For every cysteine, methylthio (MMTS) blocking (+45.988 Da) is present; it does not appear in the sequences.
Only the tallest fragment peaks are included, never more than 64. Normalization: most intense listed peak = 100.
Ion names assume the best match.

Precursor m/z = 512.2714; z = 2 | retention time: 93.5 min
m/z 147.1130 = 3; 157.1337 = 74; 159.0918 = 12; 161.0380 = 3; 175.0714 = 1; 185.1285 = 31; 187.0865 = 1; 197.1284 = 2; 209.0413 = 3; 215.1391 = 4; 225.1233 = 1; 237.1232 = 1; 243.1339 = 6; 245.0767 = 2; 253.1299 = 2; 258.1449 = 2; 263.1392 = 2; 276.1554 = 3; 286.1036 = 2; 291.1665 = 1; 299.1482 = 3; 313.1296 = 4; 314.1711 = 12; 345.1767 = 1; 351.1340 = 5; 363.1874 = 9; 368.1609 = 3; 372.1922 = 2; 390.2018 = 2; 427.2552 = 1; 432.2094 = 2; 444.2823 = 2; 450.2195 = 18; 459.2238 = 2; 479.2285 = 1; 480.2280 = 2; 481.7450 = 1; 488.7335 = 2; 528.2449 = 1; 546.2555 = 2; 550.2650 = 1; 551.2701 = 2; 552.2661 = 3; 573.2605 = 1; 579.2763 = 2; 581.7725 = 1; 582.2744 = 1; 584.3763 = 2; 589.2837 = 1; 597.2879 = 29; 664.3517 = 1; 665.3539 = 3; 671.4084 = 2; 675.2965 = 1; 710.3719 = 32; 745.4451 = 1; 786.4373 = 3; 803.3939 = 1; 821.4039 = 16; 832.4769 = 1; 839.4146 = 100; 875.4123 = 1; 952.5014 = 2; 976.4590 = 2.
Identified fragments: 147.1130: y1; 276.1554: y2; 363.1874: y3; 450.2195: y4; 597.2879: y5; 299.1482: y5^2+; 710.3719: y6; 839.4146: y7; 952.5014: y8; 185.1285: b2; 314.1711: b3; 427.2552: b4; 258.1449: y2-18; 345.1767: y3-18; 432.2094: y4-18; 579.2763: y5-18; 821.4039: y7-18; 157.1337: a2; 175.0714: int. SS; 215.1391: int. IE-28; 225.1233: int. IE-18; 243.1339: int. IE; 372.1922: int. ELF-18; 390.2018: int. ELF
Match: AIELFSSEK 99%
Molecular formula: C46H74N10O16 | Monoisotopic mass: 1022.5284 Da | Precursor error: -0.2 ppm | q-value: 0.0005 | Taxon: Mus musculus | Measured neutral mass: 1022.528 Da | Residues whose order the peaks leave open: none

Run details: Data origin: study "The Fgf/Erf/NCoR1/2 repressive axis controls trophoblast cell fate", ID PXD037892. Sample: Mus musculus. Sample details: strain: TSGFP trophoblast stem cell line; material: trophoblast stem cells; genotype: Tbl1x-3xFlag overexpression; treatment: PD0325901; dose: 3 µM; extract: anti-FLAG co-immunoprecipitation of nuclear extract, on-bead digest; method: Orbitrap Fusion Lumos. Cleaved with trypsin. Fragmentation by HCD.